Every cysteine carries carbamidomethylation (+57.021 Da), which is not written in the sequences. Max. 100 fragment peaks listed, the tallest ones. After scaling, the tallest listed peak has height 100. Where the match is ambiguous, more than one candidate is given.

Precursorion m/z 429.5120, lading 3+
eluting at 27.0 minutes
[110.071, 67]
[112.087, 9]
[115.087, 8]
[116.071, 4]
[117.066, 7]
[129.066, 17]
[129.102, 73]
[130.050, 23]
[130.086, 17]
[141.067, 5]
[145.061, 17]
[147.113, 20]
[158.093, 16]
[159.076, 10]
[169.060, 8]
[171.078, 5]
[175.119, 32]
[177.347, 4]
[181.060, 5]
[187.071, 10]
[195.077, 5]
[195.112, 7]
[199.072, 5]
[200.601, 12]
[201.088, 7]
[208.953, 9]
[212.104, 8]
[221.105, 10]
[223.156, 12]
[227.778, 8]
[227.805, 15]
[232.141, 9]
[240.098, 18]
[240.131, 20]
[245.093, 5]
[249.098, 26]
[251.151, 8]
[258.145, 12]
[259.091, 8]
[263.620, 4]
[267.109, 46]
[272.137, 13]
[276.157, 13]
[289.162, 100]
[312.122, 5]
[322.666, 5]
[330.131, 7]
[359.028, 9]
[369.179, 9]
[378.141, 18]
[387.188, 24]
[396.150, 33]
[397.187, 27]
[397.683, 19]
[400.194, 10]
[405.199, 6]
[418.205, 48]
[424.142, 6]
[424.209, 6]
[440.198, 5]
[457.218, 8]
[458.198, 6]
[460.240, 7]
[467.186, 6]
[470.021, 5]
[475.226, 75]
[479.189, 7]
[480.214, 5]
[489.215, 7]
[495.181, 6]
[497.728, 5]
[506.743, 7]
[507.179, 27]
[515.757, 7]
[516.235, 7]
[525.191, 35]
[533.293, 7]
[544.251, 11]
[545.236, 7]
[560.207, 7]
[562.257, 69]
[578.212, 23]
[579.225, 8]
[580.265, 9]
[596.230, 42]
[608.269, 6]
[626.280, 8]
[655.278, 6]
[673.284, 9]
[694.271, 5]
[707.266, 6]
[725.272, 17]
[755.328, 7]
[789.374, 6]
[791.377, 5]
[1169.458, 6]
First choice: EHEEAESGEGGR, probability 99%
Intensity explained: 57%; Species: Mus musculus; Observed mass: 1285.514 Da; Order taken from the database: E1-H2
Peak assignments: 110.071 Imm-H, 112.087 Imm-R-NH3, 117.066 int(SG-CO), 145.061 int(SG), 158.093 y1-NH3, 159.076 int(GE-CO), 169.060 int(GE-H2O), 175.119 y1, 187.071 int(GE), 200.601 y4-H2O++, 201.088 int(EA), 232.141 y2, 249.098 b2-H2O, 259.091 int(EE), 267.109 b2, 272.137 y3-NH3, 289.162 y3, 330.131 int(EEA), 378.141 b3-H2O, 396.150 b3, 400.194 y4-H2O, 418.205 y4, 457.218 y5-H2O, 458.198 y5-NH3, 467.186 int(HEEA), 475.226 y5, 507.179 b4-H2O, 525.191 b4, 544.251 y6-H2O, 545.236 y6-NH3, 562.257 y6, 596.230 b5, 673.284 y7-H2O, 707.266 b6-H2O, 725.272 b6

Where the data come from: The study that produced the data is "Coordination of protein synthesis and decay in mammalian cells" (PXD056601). The sample was prepared from Mus musculus. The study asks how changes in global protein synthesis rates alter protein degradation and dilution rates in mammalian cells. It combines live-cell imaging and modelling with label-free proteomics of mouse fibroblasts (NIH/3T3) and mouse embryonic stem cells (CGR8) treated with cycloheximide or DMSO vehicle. Cleaved with trypsin. MS instrument: Orbitrap Exploris 480 | fragmentation: HCD.